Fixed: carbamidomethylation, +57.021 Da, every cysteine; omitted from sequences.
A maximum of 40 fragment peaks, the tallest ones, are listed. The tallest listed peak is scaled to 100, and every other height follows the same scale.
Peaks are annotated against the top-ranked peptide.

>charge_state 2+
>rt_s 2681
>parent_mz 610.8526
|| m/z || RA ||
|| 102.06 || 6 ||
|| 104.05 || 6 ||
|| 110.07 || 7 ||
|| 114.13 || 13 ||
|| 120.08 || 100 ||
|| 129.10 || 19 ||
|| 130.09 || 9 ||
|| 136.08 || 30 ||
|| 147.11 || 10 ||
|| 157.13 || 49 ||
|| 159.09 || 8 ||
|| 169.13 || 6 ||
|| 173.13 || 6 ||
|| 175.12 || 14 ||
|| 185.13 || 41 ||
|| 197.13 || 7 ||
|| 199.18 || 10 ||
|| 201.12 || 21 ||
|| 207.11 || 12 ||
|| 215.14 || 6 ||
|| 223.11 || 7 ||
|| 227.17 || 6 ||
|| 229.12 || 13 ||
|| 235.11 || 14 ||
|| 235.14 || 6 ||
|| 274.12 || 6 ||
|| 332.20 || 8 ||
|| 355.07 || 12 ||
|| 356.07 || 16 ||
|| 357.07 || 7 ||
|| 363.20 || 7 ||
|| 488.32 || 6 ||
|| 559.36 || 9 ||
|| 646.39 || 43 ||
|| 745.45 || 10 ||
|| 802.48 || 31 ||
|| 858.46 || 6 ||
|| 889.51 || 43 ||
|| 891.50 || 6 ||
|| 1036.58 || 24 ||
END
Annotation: [(175.12, "y1+"), (488.32, "y4+"), (559.36, "y5+"), (646.39, "y6+"), (745.45, "y7+"), (802.48, "y8+"), (889.51, "y9+"), (1036.58, "y10+"), (185.13, "b2+"), (332.20, "b3+"), (157.13, "a2+"), (173.13, "int TV-CO"), (201.12, "int TV"), (207.11, "int FS-CO"), (235.11, "int FS"), (120.08, "immonium F")]
Possible sequences:
1. ALFSGVSATVLR (confidence 0.99)
Modifications: none; Calculated monoisotopic mass: 1219.6925 Da; Precursor error: -1.5 ppm; Backbone bonds with an ion: 8 of 11; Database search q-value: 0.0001; Residues the ladder does not order: A1-L2, T9-L11

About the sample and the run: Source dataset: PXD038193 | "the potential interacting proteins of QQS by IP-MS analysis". Species of origin: Arabidopsis thaliana. Recorded for this sample: material: anthers; time: flower stage 12-15; genotype: QQS overexpression (35S:QQS-GFP); extract: anti-GFP immunoprecipitation. Enzyme: trypsin. The measurements used LTQ as the mass spectrometer and HCD for fragmentation.